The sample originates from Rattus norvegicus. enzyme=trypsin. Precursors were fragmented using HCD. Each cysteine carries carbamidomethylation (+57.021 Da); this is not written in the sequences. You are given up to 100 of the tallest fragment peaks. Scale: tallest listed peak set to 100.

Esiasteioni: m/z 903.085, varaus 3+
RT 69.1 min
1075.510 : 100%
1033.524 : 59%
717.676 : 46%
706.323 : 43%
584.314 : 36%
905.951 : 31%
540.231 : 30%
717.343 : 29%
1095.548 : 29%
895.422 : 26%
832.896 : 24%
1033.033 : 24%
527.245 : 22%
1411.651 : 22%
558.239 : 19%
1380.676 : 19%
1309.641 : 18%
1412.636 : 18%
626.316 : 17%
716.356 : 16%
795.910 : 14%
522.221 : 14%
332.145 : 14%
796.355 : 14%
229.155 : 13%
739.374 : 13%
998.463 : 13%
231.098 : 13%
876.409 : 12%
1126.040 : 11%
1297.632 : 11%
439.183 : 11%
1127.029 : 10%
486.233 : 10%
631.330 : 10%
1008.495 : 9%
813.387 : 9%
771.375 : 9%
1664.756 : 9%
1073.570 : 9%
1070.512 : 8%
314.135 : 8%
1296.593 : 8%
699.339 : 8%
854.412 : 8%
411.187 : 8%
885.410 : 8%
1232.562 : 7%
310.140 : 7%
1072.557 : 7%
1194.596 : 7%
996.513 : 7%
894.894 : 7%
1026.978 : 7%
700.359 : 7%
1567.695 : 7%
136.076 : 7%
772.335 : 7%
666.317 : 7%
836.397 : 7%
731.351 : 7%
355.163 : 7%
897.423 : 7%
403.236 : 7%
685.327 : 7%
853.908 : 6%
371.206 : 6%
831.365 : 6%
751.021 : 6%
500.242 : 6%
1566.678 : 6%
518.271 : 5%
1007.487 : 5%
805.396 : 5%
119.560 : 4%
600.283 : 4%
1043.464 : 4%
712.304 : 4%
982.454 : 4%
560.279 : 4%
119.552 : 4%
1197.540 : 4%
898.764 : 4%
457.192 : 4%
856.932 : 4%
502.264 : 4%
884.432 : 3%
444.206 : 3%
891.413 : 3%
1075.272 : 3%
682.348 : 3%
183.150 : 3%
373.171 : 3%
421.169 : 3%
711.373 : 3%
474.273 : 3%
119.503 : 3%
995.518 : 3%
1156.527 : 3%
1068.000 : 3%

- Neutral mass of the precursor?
  2706.233 Da, obtained as 3 × (m/z − 1.00728).

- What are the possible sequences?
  {"EPTETPGPFSPGVPWEYHDPTPNR": "very strong"}

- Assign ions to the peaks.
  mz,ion
136.076,imm(Y)
310.140,b(3)-H2O
314.135,internal DPT
332.145,internal TET
411.187,internal DPTP
439.183,b(4)-H2O
457.192,b(4)
486.233,internal PGPFS
500.242,y(8)++
540.231,b(5)-H2O
558.239,b(5)
584.314,y(5)
699.339,y(6)
706.323,y(11)++
712.304,b(7)
832.896,y(14)++
836.397,y(7)
876.409,y(15)++
998.463,y(17)++
1026.978,y(18)++
1043.464,b(10)
1075.510,y(19)++
1126.040,y(20)++
1197.540,b(12)
1232.562,y(22)-NH3++
1296.593,b(13)
1411.651,y(11)
1664.756,y(14)

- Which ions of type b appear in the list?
  b4, b5, b7, b10, b12 and b13.

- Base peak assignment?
  Peak m/z 1075.510 -> y(19)++: the last 19 residues (PGPFSPGVPWEYHDPTPNR), charge 2+.

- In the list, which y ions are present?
  y5, y6, y7, y8, y11, y14, y15, y17, y18, y19 and y20.